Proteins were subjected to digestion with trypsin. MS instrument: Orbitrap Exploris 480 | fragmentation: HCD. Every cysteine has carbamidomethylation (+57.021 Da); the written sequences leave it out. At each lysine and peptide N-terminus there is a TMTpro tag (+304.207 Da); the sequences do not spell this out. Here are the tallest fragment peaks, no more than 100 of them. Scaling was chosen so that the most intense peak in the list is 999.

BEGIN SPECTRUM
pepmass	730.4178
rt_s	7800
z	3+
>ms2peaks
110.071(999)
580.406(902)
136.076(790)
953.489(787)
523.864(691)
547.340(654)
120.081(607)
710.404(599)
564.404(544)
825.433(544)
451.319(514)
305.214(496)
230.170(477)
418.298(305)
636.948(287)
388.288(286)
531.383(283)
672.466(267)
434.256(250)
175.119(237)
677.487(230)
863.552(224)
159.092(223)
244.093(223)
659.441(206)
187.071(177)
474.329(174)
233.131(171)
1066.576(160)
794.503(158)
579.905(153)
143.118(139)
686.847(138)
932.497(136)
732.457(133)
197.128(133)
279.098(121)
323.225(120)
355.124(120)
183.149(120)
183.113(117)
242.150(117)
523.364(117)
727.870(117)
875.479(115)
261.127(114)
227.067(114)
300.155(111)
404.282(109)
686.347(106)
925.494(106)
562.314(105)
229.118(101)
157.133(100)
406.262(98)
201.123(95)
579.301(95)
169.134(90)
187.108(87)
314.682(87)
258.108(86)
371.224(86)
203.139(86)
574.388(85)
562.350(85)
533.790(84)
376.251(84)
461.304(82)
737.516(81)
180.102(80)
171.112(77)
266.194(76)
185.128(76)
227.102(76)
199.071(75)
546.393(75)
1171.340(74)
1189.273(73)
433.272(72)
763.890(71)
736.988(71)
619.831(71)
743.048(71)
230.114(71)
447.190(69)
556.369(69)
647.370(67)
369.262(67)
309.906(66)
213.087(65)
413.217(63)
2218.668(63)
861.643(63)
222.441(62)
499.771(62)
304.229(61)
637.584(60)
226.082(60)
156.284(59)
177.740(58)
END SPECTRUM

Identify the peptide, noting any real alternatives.
ELYDQIM[Oxidation]LGEIKL [very strong]

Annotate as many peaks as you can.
{"136.076": "immonium Y", "300.155": "int. LGE", "305.214": "cleaved tag", "406.262": "a1", "434.256": "b1", "447.190": "int. M[Oxidation]LGE", "546.393": "y2-H2O", "547.340": "b2", "564.404": "y2", "677.487": "y3", "710.404": "b3", "732.457": "int. GEIK", "825.433": "b4", "863.552": "y5", "925.494": "a5", "953.489": "b5", "1066.576": "b6"}

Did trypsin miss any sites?
Yes, 1; the enzyme did not cut after K12.